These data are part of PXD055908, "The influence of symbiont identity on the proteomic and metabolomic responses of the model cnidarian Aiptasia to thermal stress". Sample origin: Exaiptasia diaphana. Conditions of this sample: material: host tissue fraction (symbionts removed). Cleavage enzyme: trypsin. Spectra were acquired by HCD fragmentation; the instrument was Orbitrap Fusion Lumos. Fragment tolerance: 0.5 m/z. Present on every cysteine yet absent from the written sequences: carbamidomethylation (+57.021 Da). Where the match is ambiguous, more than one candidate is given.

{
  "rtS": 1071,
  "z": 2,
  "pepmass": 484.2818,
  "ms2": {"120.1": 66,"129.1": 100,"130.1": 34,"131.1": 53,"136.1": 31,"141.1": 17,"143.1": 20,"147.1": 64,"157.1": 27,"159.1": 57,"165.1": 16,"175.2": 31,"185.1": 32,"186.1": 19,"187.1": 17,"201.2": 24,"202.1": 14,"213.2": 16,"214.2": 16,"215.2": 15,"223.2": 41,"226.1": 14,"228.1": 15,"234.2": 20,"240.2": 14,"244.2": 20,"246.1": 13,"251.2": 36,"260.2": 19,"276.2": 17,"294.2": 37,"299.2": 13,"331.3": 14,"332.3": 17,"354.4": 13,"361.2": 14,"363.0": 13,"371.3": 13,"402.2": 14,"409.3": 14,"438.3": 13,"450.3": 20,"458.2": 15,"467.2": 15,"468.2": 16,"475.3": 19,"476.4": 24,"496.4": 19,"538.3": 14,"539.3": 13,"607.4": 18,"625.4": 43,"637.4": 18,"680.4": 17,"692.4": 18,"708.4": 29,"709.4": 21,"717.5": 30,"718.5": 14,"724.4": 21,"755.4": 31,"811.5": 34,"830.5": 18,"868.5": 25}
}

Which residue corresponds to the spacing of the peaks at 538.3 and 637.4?
The gap is 99.1, which matches valine (V), residue mass 99.1.

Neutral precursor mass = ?
966.549 Da, obtained as 2 × (m/z − 1.00728).

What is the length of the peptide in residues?
9 amino acid residues.

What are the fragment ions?
y1 147.1, y2 260.2, y3 331.3, y7 717.5, y8 830.5, b2 251.2, b5 538.3, b6 637.4, b7 708.4, y1-H2O 129.1, a2 223.2, a3 294.2, parent-H2O²⁺ 475.3, y7 M+1 718.5

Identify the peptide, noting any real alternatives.
HLADTVAIK
Conf.: firm, 99%

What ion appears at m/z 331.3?
At m/z 331.3 the ion is y3, which denotes the last 3 residues (AIK), charge 1+.

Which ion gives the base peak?
The peak at m/z 129.1 is y1-H2O: the last residue (K), charge 1+ after loss of water.